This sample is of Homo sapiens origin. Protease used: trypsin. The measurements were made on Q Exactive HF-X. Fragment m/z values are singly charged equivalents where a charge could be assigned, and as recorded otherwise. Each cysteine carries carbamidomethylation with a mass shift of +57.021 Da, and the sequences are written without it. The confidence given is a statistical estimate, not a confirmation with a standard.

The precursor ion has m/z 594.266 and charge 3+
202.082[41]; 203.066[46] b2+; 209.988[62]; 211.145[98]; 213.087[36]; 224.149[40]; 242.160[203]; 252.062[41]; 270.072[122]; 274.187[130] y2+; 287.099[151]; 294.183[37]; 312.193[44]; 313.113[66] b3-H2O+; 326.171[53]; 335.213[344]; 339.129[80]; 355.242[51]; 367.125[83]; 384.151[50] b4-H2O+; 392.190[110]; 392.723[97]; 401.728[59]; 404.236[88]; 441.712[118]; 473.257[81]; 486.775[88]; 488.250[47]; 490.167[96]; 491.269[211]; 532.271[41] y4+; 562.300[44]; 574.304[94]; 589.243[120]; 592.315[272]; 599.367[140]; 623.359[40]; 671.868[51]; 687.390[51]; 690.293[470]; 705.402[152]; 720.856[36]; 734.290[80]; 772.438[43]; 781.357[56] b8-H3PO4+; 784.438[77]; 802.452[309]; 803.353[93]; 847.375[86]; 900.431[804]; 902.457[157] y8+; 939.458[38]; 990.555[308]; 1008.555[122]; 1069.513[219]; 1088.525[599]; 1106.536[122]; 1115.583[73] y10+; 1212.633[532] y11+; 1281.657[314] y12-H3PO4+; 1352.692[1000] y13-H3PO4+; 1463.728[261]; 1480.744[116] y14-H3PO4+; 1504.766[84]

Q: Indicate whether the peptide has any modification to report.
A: Modified: yes (phosphorylation on S5).

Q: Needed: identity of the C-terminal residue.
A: It is arginine (R).

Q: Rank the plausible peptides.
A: DSQAS(+79.97)PGRPSSVEEVR (probable, 95%)